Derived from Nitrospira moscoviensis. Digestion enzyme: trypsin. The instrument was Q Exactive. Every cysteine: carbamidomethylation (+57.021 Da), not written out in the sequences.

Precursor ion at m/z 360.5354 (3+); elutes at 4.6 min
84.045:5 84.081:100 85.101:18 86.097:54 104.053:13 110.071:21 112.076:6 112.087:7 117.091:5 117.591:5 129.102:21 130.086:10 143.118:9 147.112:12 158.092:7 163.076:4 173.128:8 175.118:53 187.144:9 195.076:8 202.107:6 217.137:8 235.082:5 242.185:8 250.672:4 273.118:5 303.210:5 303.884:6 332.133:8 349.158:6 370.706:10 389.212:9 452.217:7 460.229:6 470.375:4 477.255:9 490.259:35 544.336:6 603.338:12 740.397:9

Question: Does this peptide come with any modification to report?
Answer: No, nothing to report.

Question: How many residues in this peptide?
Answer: Residues: 9.

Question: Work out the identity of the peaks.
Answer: 175.12 = y1 +R; 389.21 = y3 +VD; 490.26 = y4 +T; 603.34 = y5 +I; 740.40 = y6 +H; 370.71 = y6^2; 477.26 = b4; 158.09 = y1-NH3; 273.12 = y2-NH3; 460.23 = b4-NH3; 349.16 = int. PNH; 84.08 = immonium K-NH3; 86.10 = immonium L/I; 110.07 = immonium H; 112.09 = immonium R-NH3

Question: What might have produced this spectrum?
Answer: KPNHITVDR
Match probability: 0.99

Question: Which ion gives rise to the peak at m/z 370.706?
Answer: The ion y6^2 accounts for m/z 370.706: the last 6 residues (HITVDR), charge 2+.